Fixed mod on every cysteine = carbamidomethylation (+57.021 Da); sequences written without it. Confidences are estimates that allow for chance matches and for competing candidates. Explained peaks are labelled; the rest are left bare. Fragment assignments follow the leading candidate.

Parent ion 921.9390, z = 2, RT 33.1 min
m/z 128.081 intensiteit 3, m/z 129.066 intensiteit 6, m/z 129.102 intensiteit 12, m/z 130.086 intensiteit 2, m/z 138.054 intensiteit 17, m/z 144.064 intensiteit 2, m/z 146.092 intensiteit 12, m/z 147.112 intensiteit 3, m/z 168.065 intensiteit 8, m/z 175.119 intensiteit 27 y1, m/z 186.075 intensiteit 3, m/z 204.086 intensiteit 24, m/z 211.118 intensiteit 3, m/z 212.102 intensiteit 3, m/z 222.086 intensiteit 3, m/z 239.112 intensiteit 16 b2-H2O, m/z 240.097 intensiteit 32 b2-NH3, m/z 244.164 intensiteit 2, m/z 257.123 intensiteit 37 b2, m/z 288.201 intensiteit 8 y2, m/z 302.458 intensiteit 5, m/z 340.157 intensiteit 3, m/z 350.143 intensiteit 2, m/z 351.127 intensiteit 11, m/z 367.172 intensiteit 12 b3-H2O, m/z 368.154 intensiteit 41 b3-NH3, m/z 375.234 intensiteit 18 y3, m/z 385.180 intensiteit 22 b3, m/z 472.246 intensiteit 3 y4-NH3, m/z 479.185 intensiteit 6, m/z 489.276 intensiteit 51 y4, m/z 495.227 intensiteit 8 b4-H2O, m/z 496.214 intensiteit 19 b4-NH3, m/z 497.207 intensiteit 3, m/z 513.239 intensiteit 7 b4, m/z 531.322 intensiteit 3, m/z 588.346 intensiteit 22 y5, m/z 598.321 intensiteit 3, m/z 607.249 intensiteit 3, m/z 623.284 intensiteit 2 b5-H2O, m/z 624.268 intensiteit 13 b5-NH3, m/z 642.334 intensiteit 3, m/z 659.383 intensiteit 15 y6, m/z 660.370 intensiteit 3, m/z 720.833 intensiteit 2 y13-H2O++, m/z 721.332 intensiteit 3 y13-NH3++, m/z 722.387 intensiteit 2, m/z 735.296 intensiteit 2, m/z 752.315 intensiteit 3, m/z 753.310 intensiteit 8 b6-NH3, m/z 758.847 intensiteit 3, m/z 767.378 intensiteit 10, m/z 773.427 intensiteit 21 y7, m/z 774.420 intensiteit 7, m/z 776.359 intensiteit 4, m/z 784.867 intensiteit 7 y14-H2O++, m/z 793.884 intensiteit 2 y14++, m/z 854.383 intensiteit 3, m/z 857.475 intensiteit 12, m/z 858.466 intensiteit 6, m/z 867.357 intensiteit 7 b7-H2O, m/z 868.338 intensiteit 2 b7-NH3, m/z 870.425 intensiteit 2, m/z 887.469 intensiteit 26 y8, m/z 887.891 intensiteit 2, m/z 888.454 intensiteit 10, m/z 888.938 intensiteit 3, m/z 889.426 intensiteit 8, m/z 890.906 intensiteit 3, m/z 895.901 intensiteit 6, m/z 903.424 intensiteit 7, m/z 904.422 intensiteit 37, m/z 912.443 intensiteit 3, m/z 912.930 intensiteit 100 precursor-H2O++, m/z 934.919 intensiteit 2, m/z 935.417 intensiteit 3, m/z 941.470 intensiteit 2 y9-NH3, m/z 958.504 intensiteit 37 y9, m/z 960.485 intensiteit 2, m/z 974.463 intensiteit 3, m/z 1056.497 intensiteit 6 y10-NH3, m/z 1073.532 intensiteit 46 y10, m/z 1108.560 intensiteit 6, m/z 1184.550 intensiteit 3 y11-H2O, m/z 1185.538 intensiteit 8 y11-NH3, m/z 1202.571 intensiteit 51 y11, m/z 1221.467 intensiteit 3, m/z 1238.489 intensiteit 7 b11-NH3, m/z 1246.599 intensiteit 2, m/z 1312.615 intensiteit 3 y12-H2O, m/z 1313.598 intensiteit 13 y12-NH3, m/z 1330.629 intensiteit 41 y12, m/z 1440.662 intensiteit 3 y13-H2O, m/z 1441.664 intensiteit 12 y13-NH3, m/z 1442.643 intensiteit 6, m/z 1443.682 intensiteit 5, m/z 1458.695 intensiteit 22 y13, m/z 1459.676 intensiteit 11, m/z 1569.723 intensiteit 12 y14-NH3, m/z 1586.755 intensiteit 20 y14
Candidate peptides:
1) QQQQQEDANNAVNSLR, probability 99%
Chemical formula: C72H119N27O30
Calculated monoisotopic mass: 1841.8616 Da
Error: +1.0 ppm
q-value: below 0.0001
Measured neutral mass: 1841.863 Da

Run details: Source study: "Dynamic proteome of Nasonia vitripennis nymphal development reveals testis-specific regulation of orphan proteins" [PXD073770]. Organism of origin: Nasonia vitripennis. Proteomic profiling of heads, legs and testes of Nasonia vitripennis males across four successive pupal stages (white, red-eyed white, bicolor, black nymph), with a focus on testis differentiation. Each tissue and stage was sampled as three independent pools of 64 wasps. Enzymatic digestion was performed using trypsin. Source instrument: Q Exactive HF.